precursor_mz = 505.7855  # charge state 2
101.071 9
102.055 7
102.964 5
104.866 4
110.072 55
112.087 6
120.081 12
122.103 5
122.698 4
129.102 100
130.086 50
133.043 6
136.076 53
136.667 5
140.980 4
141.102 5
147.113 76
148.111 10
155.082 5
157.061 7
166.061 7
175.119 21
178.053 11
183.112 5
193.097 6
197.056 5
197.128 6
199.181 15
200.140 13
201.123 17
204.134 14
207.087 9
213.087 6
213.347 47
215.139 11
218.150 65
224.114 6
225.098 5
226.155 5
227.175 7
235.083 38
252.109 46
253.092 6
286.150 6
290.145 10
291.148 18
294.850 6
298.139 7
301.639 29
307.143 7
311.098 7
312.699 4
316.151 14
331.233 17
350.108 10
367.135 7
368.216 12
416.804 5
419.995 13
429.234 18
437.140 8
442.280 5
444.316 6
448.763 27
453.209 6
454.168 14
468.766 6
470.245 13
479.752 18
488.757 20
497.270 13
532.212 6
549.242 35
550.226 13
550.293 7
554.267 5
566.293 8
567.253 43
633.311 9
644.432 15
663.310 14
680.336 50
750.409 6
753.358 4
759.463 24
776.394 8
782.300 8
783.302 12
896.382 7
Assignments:
* 147.113 = y1 +K
* 218.150 = y2 +A
* 331.233 = y3 +I
* 444.316 = y4 +I
* 644.432 = y6 +SI
* 759.463 = y7 +D
* 448.763 = y8²⁺ +H
* 252.109 = b2 +NH
* 367.135 = b3 +D
* 454.168 = b4 +S
* 567.253 = b5 +I
* 680.336 = b6 +I
* 129.102 = y1-H2O
* 130.086 = y1-NH3
* 200.140 = y2-H2O
* 201.123 = y2-NH3
* 235.083 = b2-NH3
* 350.108 = b3-NH3
* 437.140 = b4-NH3
* 549.242 = b5-H2O
* 550.226 = b5-NH3
* 663.310 = b6-NH3
* 776.394 = b7-NH3
* 224.114 = a2
* 497.270 = parent-NH3²⁺
* 199.181 = int II-CO
* 225.098 = int HD-CO
* 227.175 = int II
* 253.092 = int HD
* 298.139 = int DSI-H2O
* 316.151 = int DSI
* 429.234 = int DSII
* 453.209 = int HDSI
* 110.072 = immonium H
Suggested sequence: NHDSIIIAK, probability 0.99
Calculated monoisotopic mass: 1009.5556 Da
Precursor mass error: +0.8 ppm
Intensity explained: 61%
Taxon: Xenopus laevis
Stretches of unproven order: none

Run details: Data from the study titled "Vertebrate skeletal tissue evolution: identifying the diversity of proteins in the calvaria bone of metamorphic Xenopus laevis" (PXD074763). Sample source (organism): Xenopus laevis. Sample details: material: calvaria bone (frontoparietal); time: stage NF60 (metamorphic tadpole). The digesting enzyme was trypsin. The fragmentation method was HCD, and the measurements were made on Q Exactive HF-X.